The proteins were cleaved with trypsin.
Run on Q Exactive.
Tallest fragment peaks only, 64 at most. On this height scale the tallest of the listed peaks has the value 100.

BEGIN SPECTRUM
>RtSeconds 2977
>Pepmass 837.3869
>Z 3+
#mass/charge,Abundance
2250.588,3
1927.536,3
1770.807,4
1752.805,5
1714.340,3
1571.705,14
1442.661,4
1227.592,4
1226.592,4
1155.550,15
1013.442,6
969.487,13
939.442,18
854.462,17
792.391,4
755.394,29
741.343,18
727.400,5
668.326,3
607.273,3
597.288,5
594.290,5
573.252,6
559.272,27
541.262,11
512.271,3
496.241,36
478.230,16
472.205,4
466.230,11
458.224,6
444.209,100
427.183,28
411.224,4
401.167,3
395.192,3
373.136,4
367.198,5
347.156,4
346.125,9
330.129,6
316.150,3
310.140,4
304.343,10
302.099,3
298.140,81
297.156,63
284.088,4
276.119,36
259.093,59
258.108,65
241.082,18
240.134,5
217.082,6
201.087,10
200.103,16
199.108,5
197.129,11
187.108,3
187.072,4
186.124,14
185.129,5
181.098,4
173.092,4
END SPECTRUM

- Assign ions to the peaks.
  276.119 -> y2 | 347.156 -> y3 | 444.209 -> y4 | 573.252 -> y5 | 741.343 -> y7 | 939.442 -> y9 | 458.224 -> b4 | 559.272 -> b5 | 755.394 -> b7 | 854.462 -> b8 | 969.487 -> b9 | 1155.550 -> b11 | 1226.592 -> b12 | 1442.661 -> b14 | 1571.705 -> b15 | 258.108 -> y2-H2O | 259.093 -> y2-NH3 | 330.129 -> y3-NH3 | 427.183 -> y4-NH3 | 240.134 -> b2-H2O | 541.262 -> b5-H2O | 727.400 -> a7 | 173.092 -> internal-EA-CO | 181.098 -> internal-TP-H2O | 187.072 -> internal-GE | 197.129 -> internal-PV | 199.108 -> internal-TP | 200.103 -> internal-AQ | 201.087 -> internal-EA | 217.082 -> internal-SE | 284.088 -> internal-N(+0.98)GE-H2O | 297.156 -> internal-PAQ | 298.140 -> internal-PAE | 302.099 -> internal-N(+0.98)GE | 346.125 -> internal-SEE | 367.198 -> internal-PTPA | 373.136 -> internal-N(+0.98)GEA | 395.192 -> internal-PAEP | 401.167 -> internal-VN(+0.98)GE | 411.224 -> internal-PVVN(+0.98) | 466.230 -> internal-PAEPA | 496.241 -> internal-PTPAE | 594.290 -> internal-PAEPAQ | 597.288 -> internal-PVVN(+0.98)GE | 1227.592 -> b12 iso1

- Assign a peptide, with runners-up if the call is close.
  KEAETPVVN(+0.98)GEASEEPTPAEPAQE, high

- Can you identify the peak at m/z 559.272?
  That peak, m/z 559.272, is b5: the first 5 residues (KEAET), charge 1+.